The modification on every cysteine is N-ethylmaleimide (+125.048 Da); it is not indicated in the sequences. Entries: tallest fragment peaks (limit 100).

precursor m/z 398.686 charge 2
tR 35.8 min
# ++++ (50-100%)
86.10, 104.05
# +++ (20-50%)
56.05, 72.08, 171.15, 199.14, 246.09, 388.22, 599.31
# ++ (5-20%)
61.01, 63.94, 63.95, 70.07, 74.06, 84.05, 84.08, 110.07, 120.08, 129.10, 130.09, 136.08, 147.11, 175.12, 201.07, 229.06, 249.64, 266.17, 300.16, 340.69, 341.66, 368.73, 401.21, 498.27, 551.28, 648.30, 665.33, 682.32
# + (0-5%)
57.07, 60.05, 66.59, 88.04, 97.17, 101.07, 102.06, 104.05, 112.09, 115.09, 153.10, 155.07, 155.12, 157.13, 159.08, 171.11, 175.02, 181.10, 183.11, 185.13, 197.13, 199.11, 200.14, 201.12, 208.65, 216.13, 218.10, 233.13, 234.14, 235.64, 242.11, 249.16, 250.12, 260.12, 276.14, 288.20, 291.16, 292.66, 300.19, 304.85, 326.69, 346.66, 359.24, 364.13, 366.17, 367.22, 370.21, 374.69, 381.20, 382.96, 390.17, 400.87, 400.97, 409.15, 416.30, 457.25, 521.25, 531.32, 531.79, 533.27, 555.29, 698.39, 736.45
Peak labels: 147.11 y1 +K; 234.14 y2 +S; 388.22 y4 +PG; 551.28 y5 +Y; 276.14 y5++; 665.33 y6 +N; 246.09 b2 +MN; 409.15 b3 +Y; 129.10 y1-H2O; 130.09 y1-NH3; 216.13 y2-H2O; 370.21 y4-H2O; 533.27 y5-H2O; 648.30 y6-NH3; 229.06 b2-NH3; 218.10 a2; 390.17 parent-NH3++; 242.11 internal-PGS; 60.05 S immonium; 70.07 P immonium; 84.08 K-NH3 immonium; 104.05 M immonium; 136.08 Y immonium
Proposed peptide: MNYPGSK
Confidence in the match: 98%
Molecular formula: C34H53N9O11S
Monoisotopic mass: 795.3585 Da
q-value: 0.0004
Protein match: Vinculin (Vinc, O46037)
Protein positions: 569-575
Taxon: Drosophila melanogaster
Precursor neutral mass: 795.357 Da
Stretches of unproven order: P4-G5
Probable second peptide in the scan: VVTPPER, 2+, precursor 399.23. Ions: 175.12 y1; 199.14 b2; 300.19 b3; 401.21 y3; 498.27 y4; 599.31 y5; 698.39 y6

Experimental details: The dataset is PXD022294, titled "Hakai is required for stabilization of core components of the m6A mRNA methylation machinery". Sampled organism(s): Drosophila melanogaster. Sample conditions: strain: S2R+; material: cells; genotype: control knockdown (lacZ dsRNA). The peptides come from proteins digested with trypsin. Note that the data were acquired on Q Exactive Plus with HCD fragmentation.